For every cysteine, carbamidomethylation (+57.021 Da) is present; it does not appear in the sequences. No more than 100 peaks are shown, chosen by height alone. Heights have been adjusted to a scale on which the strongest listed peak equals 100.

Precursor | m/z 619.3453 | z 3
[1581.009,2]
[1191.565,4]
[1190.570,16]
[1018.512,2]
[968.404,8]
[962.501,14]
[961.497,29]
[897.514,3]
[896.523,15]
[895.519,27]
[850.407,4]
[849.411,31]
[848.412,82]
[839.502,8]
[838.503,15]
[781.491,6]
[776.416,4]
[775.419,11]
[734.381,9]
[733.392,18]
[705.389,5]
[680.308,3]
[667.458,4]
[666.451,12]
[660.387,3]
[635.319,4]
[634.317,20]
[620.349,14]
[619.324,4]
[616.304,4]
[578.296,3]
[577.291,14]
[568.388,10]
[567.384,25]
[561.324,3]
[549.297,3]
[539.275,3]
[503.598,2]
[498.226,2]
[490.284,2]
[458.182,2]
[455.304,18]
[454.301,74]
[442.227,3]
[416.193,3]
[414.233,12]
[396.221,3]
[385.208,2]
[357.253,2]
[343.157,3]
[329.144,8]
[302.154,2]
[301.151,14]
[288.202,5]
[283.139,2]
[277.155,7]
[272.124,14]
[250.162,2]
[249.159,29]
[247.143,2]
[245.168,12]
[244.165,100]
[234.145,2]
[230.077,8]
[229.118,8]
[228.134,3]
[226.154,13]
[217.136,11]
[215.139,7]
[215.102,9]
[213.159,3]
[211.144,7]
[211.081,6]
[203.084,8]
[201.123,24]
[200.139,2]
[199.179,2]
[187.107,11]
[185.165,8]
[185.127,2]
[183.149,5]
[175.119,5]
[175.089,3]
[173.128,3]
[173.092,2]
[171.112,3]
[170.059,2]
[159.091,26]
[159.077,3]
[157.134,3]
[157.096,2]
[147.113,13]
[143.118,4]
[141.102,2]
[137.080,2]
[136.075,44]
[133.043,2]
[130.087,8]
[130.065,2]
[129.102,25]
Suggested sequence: KGDLYGVDLGGDVIPLPK
Certainty: confident
Chemical formula: C85H138N20O26
Theoretical neutral mass: 1855.0091 Da
Mass error: +2.7 ppm
Matched intensity: 83%
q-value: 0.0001
Precursor neutral mass: 1855.014 Da
Residues the ladder does not order: K1-D3
Ions assigned: 129.102 -> y1-H2O; 130.087 -> y1-NH3; 136.075 -> imm(Y); 137.080 -> imm(Y) isotope; 143.118 -> internal LG-CO; 147.113 -> y1; 157.096 -> internal GV; 171.112 -> internal LG; 183.149 -> internal IP-CO; 185.165 -> internal VI-CO; 187.107 -> internal VD-CO; 201.123 -> internal DL-CO; 211.144 -> internal IP; 213.159 -> internal VI; 215.102 -> internal VD; 226.154 -> y2-H2O; 228.134 -> internal LGG; 229.118 -> internal DL; 230.077 -> internal GGD; 244.165 -> y2; 245.168 -> y2 isotope; 249.159 -> internal LY-CO; 250.162 -> internal LY-CO isotope; 272.124 -> internal GVD; 277.155 -> internal LY; 283.139 -> b3-H2O; 301.151 -> b3; 302.154 -> b3 isotope; 329.144 -> internal GGDV; 343.157 -> internal DLGG; 357.253 -> y3; 385.208 -> internal GVDL; 396.221 -> b4-H2O; 414.233 -> b4; 416.193 -> b8-NH3^2+; 454.301 -> y4; 455.304 -> y4 isotope; 567.384 -> y5; 568.388 -> y5 isotope; 577.291 -> b5; 578.296 -> b5 isotope; 616.304 -> b6-H2O; 634.317 -> b6; 635.319 -> b6 isotope; 666.451 -> y6; 667.458 -> y6 isotope; 705.389 -> a7; 733.392 -> b7; 781.491 -> y7; 838.503 -> y8; 839.502 -> y8 isotope; 848.412 -> b8; 849.411 -> b8 isotope; 850.407 -> b8 2nd isotope; 895.519 -> y9; 896.523 -> y9 isotope; 961.497 -> b9; 962.501 -> b9 isotope; 1018.512 -> b10; 1190.570 -> b12; 1191.565 -> b12 isotope

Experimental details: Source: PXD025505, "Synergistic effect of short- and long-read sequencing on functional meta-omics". The enzyme used for digestion was trypsin. Measured on Q Exactive HF.